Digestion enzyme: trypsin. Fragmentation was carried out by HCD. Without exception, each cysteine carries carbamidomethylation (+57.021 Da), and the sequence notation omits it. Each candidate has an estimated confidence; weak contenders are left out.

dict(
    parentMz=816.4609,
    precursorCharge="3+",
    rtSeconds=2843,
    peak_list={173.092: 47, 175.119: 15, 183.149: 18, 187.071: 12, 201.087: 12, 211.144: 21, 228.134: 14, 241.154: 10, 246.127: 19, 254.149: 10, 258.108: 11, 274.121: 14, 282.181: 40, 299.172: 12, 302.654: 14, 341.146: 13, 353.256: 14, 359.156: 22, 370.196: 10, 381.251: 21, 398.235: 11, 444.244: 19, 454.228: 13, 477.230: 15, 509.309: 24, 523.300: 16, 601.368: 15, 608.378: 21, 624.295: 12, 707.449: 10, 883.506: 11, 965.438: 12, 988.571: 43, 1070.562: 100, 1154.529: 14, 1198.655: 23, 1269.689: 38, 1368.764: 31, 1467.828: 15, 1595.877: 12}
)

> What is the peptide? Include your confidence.
TAEGLPLAVQVVAKPWADELALR
Reliability: 99%

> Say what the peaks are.
1070.562 = y9 | 173.092 = b2 | 988.571 = y18^2+ | 282.181 = internal PLA | 1269.689 = y11 | 1368.764 = y12 | 509.309 = internal PLAVQ | 1198.655 = y10 | 359.156 = b4 | 381.251 = internal GLPL | 608.378 = internal PLAVQV | 211.144 = internal LP | 183.149 = internal LP-CO | 1467.828 = y13 | 175.119 = y1 | 601.368 = y5 | 228.134 = internal VQ | 341.146 = b4-H2O | 454.228 = b5-H2O | 187.071 = internal EG | 299.172 = internal AVQ | 201.087 = internal AE | 1595.877 = y14 | 883.506 = y16^2+ | 258.108 = internal AEG

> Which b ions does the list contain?
b2 and b4.